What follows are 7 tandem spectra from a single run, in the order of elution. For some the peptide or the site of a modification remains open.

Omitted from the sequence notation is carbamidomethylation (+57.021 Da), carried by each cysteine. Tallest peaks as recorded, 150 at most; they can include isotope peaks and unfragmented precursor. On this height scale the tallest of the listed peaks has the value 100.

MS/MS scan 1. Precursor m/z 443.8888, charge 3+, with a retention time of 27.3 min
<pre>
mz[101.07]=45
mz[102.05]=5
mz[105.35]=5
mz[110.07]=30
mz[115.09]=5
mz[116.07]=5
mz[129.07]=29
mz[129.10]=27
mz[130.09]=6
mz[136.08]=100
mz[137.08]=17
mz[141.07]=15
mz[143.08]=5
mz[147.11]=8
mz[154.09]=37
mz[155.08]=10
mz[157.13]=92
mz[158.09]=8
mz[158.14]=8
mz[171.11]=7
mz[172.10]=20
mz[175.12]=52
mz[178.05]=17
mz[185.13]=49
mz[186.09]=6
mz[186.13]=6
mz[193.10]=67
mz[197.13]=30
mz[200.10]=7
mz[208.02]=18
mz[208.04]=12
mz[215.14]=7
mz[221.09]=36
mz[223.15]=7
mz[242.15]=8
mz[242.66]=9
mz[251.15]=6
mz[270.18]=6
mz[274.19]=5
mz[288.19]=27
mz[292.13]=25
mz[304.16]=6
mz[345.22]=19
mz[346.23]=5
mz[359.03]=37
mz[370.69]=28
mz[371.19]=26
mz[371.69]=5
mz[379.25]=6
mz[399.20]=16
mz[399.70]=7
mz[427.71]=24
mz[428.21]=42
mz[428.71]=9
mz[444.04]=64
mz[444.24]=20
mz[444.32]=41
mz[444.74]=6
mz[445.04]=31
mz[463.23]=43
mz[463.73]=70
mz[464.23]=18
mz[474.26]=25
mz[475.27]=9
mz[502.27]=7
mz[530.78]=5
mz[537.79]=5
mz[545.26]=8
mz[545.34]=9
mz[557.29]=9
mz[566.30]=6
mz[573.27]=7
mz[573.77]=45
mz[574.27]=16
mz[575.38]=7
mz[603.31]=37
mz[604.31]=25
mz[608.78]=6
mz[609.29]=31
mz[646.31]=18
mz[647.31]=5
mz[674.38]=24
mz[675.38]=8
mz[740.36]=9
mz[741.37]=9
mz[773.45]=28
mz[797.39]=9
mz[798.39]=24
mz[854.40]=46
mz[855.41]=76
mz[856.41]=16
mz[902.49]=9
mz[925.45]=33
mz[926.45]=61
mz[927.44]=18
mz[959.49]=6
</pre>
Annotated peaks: immonium E (102.05), immonium H (110.07), immonium Y (136.08), immonium Y iso1 (137.08), a_2 (157.13), y_1-NH3 (158.09), a_2 iso1 (158.14), y_1 (175.12), b_2 (185.13), int(AGG) (186.09), b_2 iso1 (186.13), b_3 (242.15), y_2 (274.19), int(AGY) (292.13), y_3 (345.22), y_3 iso1 (346.23), y_6 2+ (370.69), y_6 2+ iso1 (371.19), y_6 2+ iso2 (371.69), y_7 2+ (399.20), y_7 2+ iso1 (399.70), y_8 2+ (427.71), y_9 2+ (463.23), y_4 (474.26), y_4 iso1 (475.27), y_11 2+ (573.27), y_5 (603.31), y_5 iso1 (604.31), y_6 (740.36), y_7 (797.39), y_8 (854.40), y_9 (925.45)
Candidates:
#1 LAGYAGGHEEAVR [very strong]
Monoisotopic mass: 1328.6473 Da; Error: -2.1 ppm; Source protein: Valine--tRNA ligase (valS, A0A9R0UC02); Location: 756-768; Observed mass: 1328.645 Da; Residues the ladder does not order: L1-A2

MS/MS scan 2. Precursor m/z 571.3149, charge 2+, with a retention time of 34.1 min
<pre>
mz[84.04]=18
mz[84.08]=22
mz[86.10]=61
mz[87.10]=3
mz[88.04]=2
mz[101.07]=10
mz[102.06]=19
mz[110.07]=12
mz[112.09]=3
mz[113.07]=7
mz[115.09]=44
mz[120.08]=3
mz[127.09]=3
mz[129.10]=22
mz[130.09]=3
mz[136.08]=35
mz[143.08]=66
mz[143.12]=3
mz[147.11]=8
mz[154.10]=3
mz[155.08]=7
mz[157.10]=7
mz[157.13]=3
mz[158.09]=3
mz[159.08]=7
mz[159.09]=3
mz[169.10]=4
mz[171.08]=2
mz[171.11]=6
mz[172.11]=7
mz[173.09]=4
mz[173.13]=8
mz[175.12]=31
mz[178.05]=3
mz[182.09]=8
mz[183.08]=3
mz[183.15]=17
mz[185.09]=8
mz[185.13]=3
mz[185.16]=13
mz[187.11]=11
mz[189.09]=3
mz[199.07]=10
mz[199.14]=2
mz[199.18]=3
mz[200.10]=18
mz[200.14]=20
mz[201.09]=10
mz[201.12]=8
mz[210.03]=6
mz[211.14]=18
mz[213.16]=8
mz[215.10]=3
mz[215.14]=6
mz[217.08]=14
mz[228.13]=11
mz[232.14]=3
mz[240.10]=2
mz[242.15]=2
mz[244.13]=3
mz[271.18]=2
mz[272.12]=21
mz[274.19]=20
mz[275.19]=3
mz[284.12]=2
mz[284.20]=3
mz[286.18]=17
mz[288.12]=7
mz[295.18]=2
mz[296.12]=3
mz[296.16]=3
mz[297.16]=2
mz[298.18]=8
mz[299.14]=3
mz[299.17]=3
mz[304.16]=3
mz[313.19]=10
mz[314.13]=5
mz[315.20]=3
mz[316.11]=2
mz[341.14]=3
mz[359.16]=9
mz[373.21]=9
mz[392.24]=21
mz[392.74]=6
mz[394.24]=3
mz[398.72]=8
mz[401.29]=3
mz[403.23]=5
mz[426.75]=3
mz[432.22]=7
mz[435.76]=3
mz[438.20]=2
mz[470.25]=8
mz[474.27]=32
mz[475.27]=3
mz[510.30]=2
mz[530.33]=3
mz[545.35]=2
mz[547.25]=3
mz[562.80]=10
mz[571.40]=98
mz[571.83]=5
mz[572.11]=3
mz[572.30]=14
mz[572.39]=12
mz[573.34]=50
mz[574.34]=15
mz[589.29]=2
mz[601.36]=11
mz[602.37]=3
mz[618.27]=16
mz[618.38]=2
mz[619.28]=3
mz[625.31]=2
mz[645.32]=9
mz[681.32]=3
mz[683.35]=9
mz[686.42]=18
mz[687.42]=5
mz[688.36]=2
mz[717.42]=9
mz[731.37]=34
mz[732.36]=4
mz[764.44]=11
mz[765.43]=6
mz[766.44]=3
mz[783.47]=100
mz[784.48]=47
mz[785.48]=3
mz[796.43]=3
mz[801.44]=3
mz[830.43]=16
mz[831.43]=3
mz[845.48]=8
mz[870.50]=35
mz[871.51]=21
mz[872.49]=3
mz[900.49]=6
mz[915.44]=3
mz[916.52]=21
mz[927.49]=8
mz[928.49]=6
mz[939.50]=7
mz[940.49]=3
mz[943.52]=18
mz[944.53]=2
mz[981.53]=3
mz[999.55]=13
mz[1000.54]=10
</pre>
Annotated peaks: immonium E-H2O (84.04), immonium L/I (86.10), immonium L/I iso1 (87.10), immonium E (102.06), immonium R-NH3 (112.09), a_2 (115.09), b_2 (143.08), int(VA-CO) (143.12), int(SP-CO) (157.10), y_1-NH3 (158.09), int(VA) (171.11), int(AE-CO) (173.09), y_1 (175.12), int(AE-H2O) (183.08), int(PI-CO) (183.15), int(SP) (185.09), int(IV-CO) (185.16), int(ES-CO) (189.09), int(ES-H2O) (199.07), int(AE) (201.09), int(PI) (211.14), int(IV) (213.16), int(ES) (217.08), a_3 (244.13), b_3 (272.12), y_2 (274.19), y_2 iso1 (275.19), int(IVA) (284.20), int(AES) (288.12), int(ESP-H2O) (296.12), int(SPI) (298.18), int(ESP) (314.13), b_4-H2O (341.14), b_4 (359.16), y_7 2+ (392.24), y_7 2+ iso1 (392.74), y_3 (403.23), y_8-H2O 2+ (426.75), y_8 2+ (435.76), b_5-H2O (438.20), y_4 (474.27), y_4 iso1 (475.27), parent-NH3 2+ (562.80), y_5 (573.34), y_5 iso1 (574.34), y_6 (686.42), y_6 iso1 (687.42), y_7 (783.47), y_7 iso1 (784.48), y_7 iso2 (785.48), y_8 (870.50), y_8 iso1 (871.51), y_9-H2O (981.53), y_9 (999.55)
Candidates:
#1 AAESPIVAEVR [very strong]
Monoisotopic mass: 1140.6139 Da; Error: +1.2 ppm; Source protein: alanine--glyoxylate transaminase (RAM_00975, A0A9R0NQC7); Location: 341-351; Observed mass: 1140.615 Da; Residues the ladder does not order: none
Probably mixed in: AQAALVLEDGR (2+, m/z 571.81): b_2 (200.10), y_2 (232.14), y_5 (589.29), y_6 (688.36), y_7 (801.44), y_8 (872.49), y_9 (943.52)

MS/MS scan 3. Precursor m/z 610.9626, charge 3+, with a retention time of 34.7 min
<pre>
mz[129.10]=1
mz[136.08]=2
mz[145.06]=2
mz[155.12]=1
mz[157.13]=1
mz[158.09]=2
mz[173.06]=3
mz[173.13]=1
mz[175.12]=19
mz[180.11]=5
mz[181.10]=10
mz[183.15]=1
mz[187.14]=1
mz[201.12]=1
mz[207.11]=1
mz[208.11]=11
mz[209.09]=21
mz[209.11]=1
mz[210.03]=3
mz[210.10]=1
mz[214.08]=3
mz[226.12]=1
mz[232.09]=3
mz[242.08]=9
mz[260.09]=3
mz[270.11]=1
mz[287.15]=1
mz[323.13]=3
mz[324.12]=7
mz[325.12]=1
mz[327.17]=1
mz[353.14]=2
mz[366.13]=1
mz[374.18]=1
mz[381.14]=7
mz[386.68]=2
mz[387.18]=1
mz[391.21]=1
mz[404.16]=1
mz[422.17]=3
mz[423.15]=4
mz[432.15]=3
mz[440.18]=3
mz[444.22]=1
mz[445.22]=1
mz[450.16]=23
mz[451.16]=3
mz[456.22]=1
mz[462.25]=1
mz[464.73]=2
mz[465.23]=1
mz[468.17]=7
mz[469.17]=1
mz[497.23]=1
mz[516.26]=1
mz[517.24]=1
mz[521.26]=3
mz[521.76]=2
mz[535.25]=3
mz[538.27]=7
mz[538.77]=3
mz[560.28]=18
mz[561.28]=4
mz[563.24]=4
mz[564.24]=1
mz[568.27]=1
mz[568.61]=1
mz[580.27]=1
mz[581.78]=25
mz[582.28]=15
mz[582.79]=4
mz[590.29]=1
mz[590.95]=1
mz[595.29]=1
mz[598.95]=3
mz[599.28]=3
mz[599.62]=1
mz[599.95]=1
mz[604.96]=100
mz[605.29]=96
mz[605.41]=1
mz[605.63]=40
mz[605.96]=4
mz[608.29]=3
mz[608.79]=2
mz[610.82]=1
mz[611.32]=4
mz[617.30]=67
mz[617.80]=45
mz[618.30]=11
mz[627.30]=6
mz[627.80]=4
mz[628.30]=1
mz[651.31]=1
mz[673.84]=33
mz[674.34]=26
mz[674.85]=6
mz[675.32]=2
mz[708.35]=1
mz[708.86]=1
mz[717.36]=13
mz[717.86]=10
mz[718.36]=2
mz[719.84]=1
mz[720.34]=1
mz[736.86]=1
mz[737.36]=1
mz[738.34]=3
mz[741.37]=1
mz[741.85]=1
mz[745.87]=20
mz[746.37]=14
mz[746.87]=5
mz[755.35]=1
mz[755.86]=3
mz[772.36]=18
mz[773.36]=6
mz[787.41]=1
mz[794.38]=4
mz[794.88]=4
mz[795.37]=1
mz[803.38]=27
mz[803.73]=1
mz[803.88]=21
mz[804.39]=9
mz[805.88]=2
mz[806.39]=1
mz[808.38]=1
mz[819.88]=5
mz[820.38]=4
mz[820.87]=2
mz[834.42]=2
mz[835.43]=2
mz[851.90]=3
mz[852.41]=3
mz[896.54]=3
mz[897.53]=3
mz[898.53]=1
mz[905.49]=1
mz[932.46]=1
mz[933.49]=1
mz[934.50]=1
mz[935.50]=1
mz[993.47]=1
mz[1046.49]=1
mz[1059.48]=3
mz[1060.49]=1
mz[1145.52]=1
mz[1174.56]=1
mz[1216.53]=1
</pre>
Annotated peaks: int(GS) (145.06), y_1-NH3 (158.09), int(DG) (173.06), int(SI-CO) (173.13), y_1 (175.12), int(SI) (201.12), b_2-H2O (208.11), b_2-NH3 (209.09), b_2-H2O iso1 (209.11), b_2-NH3 iso1 (210.10), b_2 (226.12), int(DGS-H2O) (242.08), int(DGS) (260.09), int(PDG) (270.11), b_3-H2O (323.13), b_3-NH3 (324.12), b_3-NH3 iso1 (325.12), b_4-NH3 (381.14), y_7 2+ (386.68), int(SFR) (391.21), y_8-NH3 2+ (456.22), int(ASFR) (462.25), y_8 2+ (464.73), y_8 2+ iso1 (465.23), b_5-NH3 (468.17), b_5-NH3 iso1 (469.17), b_10-H2O 2+ (521.26), b_10-H2O 2+ iso1 (521.76), y_9 2+ (538.27), y_9 2+ iso1 (538.77), y_5 (560.28), y_5 iso1 (561.28), b_6-H2O (580.27), y_10 2+ (581.78), y_10 2+ iso1 (582.28), y_10 2+ iso2 (582.79), parent-H2O 3+ (604.96), parent-H2O 3+ iso1 (605.29), parent-H2O 3+ iso2 (605.63), parent-H2O 3+ iso3 (605.96), y_11-H2O 2+ (608.29), y_11-H2O 2+ iso1 (608.79), y_11 2+ (617.30), y_11 2+ iso1 (617.80), y_11 2+ iso2 (618.30), b_12-H2O 2+ (627.30), b_12-H2O 2+ iso1 (627.80), b_12-H2O 2+ iso2 (628.30), b_7-H2O (651.31), y_12 2+ (673.84), y_12 2+ iso1 (674.34), y_12 2+ iso2 (674.85), y_13-H2O 2+ (708.35), y_13 2+ (717.36), y_13 2+ iso1 (717.86), y_13 2+ iso2 (718.36), b_14-H2O 2+ (719.84), b_14-H2O 2+ iso1 (720.34), y_14-H2O 2+ (736.86), y_14-NH3 2+ (737.36), b_8-H2O (738.34), y_14 2+ (745.87), y_14 2+ iso1 (746.37), y_14 2+ iso2 (746.87), b_15-H2O 2+ (755.35), y_7 (772.36), y_7 iso1 (773.36), y_15-H2O 2+ (794.38), y_15-H2O 2+ iso1 (794.88), y_15 2+ (803.38), y_15 2+ iso1 (803.88), y_15 2+ iso2 (804.39), b_16-H2O 2+ (819.88), y_16 2+ (851.90), y_16 2+ iso1 (852.41)
Candidates:
#1 QPDGSIASFRPDANAER [very strong]
Monoisotopic mass: 1829.8656 Da; Error: +0.2 ppm; Source protein: Branched-chain-amino-acid aminotransferase (RAM_11100, A0A9R0U7N7); Location: 53-69; Observed mass: 1829.866 Da; Residues the ladder does not order: P11-D12, A13-E16

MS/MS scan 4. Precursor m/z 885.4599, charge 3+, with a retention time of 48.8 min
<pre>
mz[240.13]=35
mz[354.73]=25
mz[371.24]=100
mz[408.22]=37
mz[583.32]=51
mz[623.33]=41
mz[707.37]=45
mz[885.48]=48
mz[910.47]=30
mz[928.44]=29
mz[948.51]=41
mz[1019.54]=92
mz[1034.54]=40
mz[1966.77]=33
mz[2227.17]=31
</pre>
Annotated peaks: y_3 (408.22), b_5 (623.33), y_6 (707.37), b_19 2+ (910.47), y_8 (948.51), y_9 (1019.54), b_10 (1034.54)
Candidates:
#1 ILMHQPSAGVGGTASDIAIQADLFNK [strong]
Monoisotopic mass: 2653.3534 Da; Error: +1.7 ppm; Source protein: ATP-dependent Clp protease proteolytic subunit (clpP, A0A9R0UC01); Location: 121-146; Observed mass: 2653.358 Da; Residues the ladder does not order: I1-Q5, P6-V10, G11-I17, A21-L23, F24-K26

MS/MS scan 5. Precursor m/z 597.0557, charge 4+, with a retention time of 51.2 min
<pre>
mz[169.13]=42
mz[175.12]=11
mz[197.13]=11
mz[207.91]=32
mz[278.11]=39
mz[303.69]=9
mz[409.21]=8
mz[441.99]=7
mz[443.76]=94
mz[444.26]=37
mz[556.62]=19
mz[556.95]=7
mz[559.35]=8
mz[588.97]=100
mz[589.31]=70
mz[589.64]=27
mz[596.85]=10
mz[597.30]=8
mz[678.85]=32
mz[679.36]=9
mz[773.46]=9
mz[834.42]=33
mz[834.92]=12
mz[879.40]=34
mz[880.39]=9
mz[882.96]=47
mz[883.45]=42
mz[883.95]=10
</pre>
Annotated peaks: int(PV-CO) (169.13), y_1 (175.12), int(PV) (197.13), b_3 (278.11), int(PPVD) (409.21), y_7 2+ (443.76), y_14 3+ (556.62), y_14 3+ iso1 (556.95), y_15 3+ (588.97), y_15 3+ iso1 (589.31), y_15 3+ iso2 (589.64), y_11 2+ (678.85), y_11 2+ iso1 (679.36), y_14 2+ (834.42), y_14 2+ iso1 (834.92), y_15 2+ (882.96)
Candidates:
#1 GGYFPVPPVDHFADLRDDIVR [strong]
Monoisotopic mass: 2384.1913 Da; Error: +1.0 ppm; Source protein: Glutamine synthetase (RAM_06235, A0A9R0NSC7); Location: 180-200; Observed mass: 2384.194 Da; Residues the ladder does not order: G1-Y3, F4-V6, P8-D10, H11-D14, L15-V20

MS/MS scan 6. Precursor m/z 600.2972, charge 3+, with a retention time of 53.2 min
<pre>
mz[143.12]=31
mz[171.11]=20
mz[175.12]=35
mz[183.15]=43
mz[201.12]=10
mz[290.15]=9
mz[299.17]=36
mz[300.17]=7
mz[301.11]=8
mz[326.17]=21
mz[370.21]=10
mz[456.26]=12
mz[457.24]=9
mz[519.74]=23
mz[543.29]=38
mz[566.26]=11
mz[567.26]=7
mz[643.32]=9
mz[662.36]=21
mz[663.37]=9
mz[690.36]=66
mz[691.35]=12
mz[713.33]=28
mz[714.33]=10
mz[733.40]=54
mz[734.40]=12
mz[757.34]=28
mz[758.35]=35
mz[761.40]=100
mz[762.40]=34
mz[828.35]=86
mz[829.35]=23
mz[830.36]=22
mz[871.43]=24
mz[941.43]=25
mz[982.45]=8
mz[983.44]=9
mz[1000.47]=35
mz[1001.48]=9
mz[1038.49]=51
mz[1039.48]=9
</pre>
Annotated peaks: y_1 (175.12), y_2 (290.15), int(PID) (326.17), b_4 (456.26), y_8 2+ (519.74), b_5 (543.29), y_4 (566.26), y_4 iso1 (567.26), a_6 (662.36), a_6 iso1 (663.37), b_6 (690.36), y_5 (713.33), y_5 iso1 (714.33), a_7 (733.40), b_7 (761.40), b_7 iso1 (762.40), y_6 (828.35), y_6 iso1 (829.35), y_6 iso2 (830.36), y_7 (941.43), y_8 (1038.49)
Candidates:
#1 RLADSFAPIDFFEDR [very strong]
Monoisotopic mass: 1797.8686 Da; Error: +0.7 ppm; Source protein: ATP/GTP-binding protein (RAM_12680, A0A9R0NUU7); Location: 104-118; Observed mass: 1797.870 Da; Residues the ladder does not order: R1-D4, F12-E13

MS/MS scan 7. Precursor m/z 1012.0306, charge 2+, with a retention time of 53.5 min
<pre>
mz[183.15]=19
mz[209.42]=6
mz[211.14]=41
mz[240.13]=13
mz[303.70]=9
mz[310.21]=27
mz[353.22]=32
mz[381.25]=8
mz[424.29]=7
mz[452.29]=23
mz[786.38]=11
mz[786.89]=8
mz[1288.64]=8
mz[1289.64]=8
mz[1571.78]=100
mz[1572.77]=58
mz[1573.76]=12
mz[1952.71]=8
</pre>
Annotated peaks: int(PL-CO) (183.15), int(PL) (211.14), b_3 (240.13), int(PLV) (310.21), b_4 (353.22), int(APLV) (381.25), a_5 (424.29), b_5 (452.29), y_14 2+ (786.38), y_14 2+ iso1 (786.89), y_11 (1288.64), y_11 iso1 (1289.64), y_14 (1571.78), y_14 iso1 (1572.77)
Candidates:
#1 AAPLVPADGEIEEALWVSR [weak]
Observed mass: 2022.047 Da

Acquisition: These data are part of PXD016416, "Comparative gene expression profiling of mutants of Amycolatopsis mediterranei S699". The sample is from Amycolatopsis mediterranei S699. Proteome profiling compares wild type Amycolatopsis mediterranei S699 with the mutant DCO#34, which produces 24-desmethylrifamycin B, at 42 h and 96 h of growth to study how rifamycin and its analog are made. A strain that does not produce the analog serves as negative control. Experimental condition: material: cells. For digestion, trypsin was used. The experiment used Q Exactive as its mass spectrometer.